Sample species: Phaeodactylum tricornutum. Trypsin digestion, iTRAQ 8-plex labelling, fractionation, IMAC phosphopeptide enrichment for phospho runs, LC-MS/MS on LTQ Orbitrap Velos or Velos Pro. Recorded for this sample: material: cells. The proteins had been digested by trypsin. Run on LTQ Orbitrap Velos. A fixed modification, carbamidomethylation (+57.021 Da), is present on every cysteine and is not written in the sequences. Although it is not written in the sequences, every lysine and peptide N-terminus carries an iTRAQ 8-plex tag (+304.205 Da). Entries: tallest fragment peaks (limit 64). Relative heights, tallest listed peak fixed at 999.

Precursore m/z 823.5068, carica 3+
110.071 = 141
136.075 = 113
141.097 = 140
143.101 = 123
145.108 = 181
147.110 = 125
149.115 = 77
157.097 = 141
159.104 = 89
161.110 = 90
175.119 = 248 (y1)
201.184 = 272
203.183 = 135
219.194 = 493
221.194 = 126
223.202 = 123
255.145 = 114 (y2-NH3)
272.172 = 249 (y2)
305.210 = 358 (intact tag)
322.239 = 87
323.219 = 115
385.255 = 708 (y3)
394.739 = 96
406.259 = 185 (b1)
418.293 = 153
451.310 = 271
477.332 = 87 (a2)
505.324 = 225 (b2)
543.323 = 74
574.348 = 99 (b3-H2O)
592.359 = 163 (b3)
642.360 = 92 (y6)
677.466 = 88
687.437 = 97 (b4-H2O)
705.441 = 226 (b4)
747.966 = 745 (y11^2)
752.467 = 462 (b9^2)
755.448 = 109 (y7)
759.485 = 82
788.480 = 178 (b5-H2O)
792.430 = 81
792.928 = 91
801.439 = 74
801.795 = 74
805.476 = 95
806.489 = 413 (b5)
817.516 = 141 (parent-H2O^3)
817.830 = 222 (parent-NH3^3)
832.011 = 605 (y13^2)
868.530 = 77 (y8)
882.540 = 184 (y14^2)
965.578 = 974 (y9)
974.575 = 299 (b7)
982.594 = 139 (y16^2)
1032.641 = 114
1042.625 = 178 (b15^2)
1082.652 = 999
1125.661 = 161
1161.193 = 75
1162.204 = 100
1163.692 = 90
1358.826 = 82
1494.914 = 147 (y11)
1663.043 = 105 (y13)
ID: TVSITPAPKPLLAADLPR
Probability correct: 0.99
Not ruled out: none close
Elemental formula: C99[13C]14H194N28[15N]2O30; Monoisotopic mass: 2467.4988 Da; Precursor error: -0.1 ppm; Share of listed intensity explained: 59%; Backbone bonds with an ion: 13 of 17; Protein: histone acetyltransferase (PTTT1_LOCUS10616, A0A8J9TGM4); Position in protein: 417-434; Organism: Phaeodactylum tricornutum; Residues whose order the peaks leave open: P6-A7, P8-K9, A13-D15